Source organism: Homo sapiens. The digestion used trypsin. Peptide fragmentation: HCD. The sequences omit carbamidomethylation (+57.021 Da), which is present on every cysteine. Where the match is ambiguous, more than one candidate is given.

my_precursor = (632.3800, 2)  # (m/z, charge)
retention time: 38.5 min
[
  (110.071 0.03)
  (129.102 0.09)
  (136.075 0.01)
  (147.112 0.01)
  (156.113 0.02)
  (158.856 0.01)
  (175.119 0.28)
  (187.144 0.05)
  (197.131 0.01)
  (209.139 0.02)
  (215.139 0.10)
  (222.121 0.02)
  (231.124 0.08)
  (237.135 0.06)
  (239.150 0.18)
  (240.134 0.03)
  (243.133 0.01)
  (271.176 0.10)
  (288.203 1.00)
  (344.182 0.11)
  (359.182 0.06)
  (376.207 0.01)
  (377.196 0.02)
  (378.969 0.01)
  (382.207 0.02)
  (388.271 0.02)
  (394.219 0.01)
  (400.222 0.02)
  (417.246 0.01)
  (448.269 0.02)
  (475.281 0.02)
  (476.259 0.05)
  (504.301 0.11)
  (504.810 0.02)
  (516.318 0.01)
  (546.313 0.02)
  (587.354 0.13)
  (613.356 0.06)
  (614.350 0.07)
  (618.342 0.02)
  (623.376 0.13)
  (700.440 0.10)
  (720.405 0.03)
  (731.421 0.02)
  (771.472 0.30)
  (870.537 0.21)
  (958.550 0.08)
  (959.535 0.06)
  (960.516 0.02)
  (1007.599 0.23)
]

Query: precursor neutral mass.
Using (m/z − 1.00728) × 2, the mass is 1262.745 Da.

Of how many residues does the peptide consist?
11 residues.

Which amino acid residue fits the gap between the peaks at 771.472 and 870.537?
gap=99.065; residue=valine (V); residue mass=99.068

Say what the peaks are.
175.119 [y1 +R] | 288.203 [y2 +I] | 516.318 [y4 +LD] | 700.440 [y6 +AL] | 771.472 [y7 +A] | 870.537 [y8 +V] | 1007.599 [y9 +H] | 504.301 [y9^2+] | 394.219 [b3 +QKH] | 271.176 [y2-NH3] | 239.150 [b2-H2O] | 240.134 [b2-NH3] | 376.207 [b3-H2O] | 377.196 [b3-NH3] | 475.281 [b4-H2O] | 476.259 [b4-NH3] | 546.313 [b5-H2O] | 731.421 [b7-NH3] | 958.550 [b9-H2O] | 959.535 [b9-NH3] | 623.376 [parent-H2O^2+] | 209.139 [int(HV-CO)] | 237.135 [int(HV)] | 110.071 [immonium H]

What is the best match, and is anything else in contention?
QKHVAALLDIR
ID confidence: near certain, 99%

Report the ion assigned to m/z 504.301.
Identity of m/z 504.301: y9^2+ - the last 9 residues (HVAALLDIR), charge 2+.

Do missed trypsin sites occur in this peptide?
The number of missed sites is 1: after K2.

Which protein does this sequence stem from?
Exocyst complex component 3-like protein 2 (EXOC3L2, Q2M3D2), residues 708 to 718.

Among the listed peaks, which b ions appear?
b3.